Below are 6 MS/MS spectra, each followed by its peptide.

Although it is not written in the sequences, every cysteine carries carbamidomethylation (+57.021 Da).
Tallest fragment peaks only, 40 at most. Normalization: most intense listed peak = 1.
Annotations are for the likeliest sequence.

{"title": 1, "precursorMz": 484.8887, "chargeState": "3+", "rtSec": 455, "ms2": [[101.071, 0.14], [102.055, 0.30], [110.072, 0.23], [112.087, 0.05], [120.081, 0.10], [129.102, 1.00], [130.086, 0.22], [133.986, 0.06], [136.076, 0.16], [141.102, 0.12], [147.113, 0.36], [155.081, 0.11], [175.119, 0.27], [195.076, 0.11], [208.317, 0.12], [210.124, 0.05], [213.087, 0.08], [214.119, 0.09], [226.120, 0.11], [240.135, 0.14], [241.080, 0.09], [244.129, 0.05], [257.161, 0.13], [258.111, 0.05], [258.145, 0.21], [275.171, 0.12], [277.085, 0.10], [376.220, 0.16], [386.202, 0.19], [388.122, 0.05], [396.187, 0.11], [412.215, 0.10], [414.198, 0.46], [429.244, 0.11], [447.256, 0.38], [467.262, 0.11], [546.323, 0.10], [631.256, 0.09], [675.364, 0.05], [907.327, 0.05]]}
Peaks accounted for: 147.113 = y1+ | 275.171 = y2+ | 376.220 = y3+ | 447.256 = y4+ | 546.323 = y5+ | 675.364 = y6+ | 244.129 = b2+ | 631.256 = b5+ | 907.327 = b7+ | 129.102 = y1-H2O+ | 130.086 = y1-NH3+ | 257.161 = y2-H2O+ | 258.145 = y2-NH3+ | 429.244 = y4-H2O+ | 226.120 = b2-H2O+ | 101.071 = immonium Q | 102.055 = immonium E
Best hit: DKEEEM[+15.9949]EVATQK
P(correct): 0.99
Other possibilities: none close
Explained intensity: 55%; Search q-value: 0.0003; Taxon: Homo sapiens; Order not fixed by the main ion series: D1-K2

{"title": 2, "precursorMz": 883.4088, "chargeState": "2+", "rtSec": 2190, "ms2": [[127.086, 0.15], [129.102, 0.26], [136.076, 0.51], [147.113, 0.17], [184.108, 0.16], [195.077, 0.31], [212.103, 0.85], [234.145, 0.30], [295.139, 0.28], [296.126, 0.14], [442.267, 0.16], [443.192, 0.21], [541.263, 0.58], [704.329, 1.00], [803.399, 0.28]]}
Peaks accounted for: 147.113 = y1+ | 234.145 = y2+ | 541.263 = y5+ | 704.329 = y6+ | 803.399 = y7+ | 212.103 = b2+ | 129.102 = y1-H2O+ | 195.077 = b2-NH3+ | 295.139 = b3-H2O+ | 296.126 = b3-NH3+ | 443.192 = b4-NH3+ | 184.108 = a2+ | 136.076 = immonium Y
Best hit: NPTFNEM[+15.9949]LVYSGYSK
P(correct): 0.90
Other possibilities: none close
Explained intensity: 94%; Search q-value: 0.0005; Taxon: Homo sapiens; Order not fixed by the main ion series: N1-P2, T3-L8, S11-Y13

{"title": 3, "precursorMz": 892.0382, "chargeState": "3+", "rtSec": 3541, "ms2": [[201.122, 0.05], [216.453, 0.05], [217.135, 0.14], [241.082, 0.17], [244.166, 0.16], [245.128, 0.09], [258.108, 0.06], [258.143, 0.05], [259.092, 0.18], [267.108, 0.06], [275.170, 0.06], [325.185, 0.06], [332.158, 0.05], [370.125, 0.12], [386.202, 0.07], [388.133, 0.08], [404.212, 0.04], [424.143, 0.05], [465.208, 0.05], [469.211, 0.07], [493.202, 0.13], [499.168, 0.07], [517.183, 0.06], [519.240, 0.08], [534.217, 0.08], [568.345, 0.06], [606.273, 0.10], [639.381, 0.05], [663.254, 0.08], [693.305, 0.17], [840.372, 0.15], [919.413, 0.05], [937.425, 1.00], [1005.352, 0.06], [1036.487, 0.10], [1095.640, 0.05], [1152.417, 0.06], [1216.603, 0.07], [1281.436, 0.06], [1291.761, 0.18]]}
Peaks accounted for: 275.170 = y2+ | 404.212 = y3+ | 519.240 = y4+ | 606.273 = y5+ | 693.305 = y6+ | 840.372 = y7+ | 937.425 = y8+ | 469.211 = y8++ | 1036.487 = y9+ | 1152.417 = b11+ | 258.143 = y2-NH3+ | 386.202 = y3-H2O+ | 919.413 = y8-H2O+ | 258.108 = b3-H2O+ | 517.183 = b6-H2O+ | 1005.352 = b10-H2O+ | 217.135 = PF-CO internal | 241.082 = EE-H2O internal | 245.128 = PF internal | 259.092 = EE internal | 332.158 = PFS internal | 370.125 = EEE-H2O internal | 388.133 = EEE internal | 534.217 = PFSSD internal
Best hit: SSTSGDTEEEEEEEVVPFSSDEQK
P(correct): 0.90
Other possibilities: none close
Explained intensity: 72%; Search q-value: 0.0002; Taxon: Homo sapiens; Order not fixed by the main ion series: S1-E11, E12-V15, Q23-K24

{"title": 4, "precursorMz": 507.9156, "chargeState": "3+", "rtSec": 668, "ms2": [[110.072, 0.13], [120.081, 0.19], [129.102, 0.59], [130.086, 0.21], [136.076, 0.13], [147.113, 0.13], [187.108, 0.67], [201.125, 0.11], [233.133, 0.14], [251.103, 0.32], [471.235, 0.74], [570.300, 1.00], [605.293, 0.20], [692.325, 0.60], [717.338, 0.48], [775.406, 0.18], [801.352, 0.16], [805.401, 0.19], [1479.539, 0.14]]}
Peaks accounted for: 147.113 = y1+ | 605.293 = y7+ | 692.325 = y8+ | 805.401 = y9+ | 471.235 = b4+ | 570.300 = b5+ | 717.338 = b6+ | 129.102 = y1-H2O+ | 130.086 = y1-NH3+ | 187.108 = y2-NH3+ | 201.125 = IS internal
Best hit: RDQAVM[+15.9949]ISGESGAGK
P(correct): 0.90
Other possibilities: none close
Explained intensity: 78%; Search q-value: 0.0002; Taxon: Homo sapiens; Order not fixed by the main ion series: R1-A4, G9-G14

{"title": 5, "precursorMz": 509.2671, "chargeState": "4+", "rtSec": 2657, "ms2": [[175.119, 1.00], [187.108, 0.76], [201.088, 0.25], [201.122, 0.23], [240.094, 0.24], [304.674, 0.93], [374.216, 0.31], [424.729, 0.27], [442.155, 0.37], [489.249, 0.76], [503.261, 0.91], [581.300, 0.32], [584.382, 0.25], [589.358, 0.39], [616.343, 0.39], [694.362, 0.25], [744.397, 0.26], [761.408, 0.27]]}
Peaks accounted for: 175.119 = y1+ | 374.216 = y3+ | 503.261 = y4+ | 616.343 = y5+ | 744.397 = y6+ | 424.729 = b8++ | 489.249 = b9++ | 581.300 = b11++ | 201.088 = AE internal
Best hit: QRHGQALGELAEQLEQAR
P(correct): 0.90
Other possibilities: none close
Explained intensity: 55%; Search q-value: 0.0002; Taxon: Homo sapiens; Order not fixed by the main ion series: Q1-G8, L10-A11, Q16-A17

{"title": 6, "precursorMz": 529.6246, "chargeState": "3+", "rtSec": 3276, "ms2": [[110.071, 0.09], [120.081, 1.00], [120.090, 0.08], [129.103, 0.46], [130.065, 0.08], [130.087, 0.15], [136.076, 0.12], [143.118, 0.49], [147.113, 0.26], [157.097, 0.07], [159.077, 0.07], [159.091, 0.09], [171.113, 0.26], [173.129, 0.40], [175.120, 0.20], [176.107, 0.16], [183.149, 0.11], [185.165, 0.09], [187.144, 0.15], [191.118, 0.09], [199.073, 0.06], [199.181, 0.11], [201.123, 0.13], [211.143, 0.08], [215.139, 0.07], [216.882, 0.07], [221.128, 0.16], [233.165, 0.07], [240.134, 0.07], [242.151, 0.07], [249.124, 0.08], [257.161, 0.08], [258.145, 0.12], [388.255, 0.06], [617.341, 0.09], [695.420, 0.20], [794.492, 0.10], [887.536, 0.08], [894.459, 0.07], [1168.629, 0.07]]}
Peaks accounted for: 147.113 = y1+ | 388.255 = y3+ | 695.420 = y6+ | 794.492 = y7+ | 1168.629 = y11+ | 171.113 = b2+ | 129.103 = y1-H2O+ | 130.087 = y1-NH3+ | 257.161 = y2-H2O+ | 258.145 = y2-NH3+ | 143.118 = a2+ | 157.097 = VG internal | 159.077 = TG internal | 221.128 = FT-CO internal | 242.151 = IQ internal | 249.124 = FT internal | 110.071 = immonium H | 120.081 = immonium F
Best hit: VAFTGSTEVGHLIQK
P(correct): 0.90
Other possibilities: none close
Explained intensity: 61%; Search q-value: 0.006; Taxon: Homo sapiens; Order not fixed by the main ion series: V1-A2, F3-T4, G5-E8, G10-L12, I13-Q14

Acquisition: Sample organism: Homo sapiens. Digestion of the proteins employed trypsin. The measurements used Q Exactive HF as the mass spectrometer and HCD for fragmentation.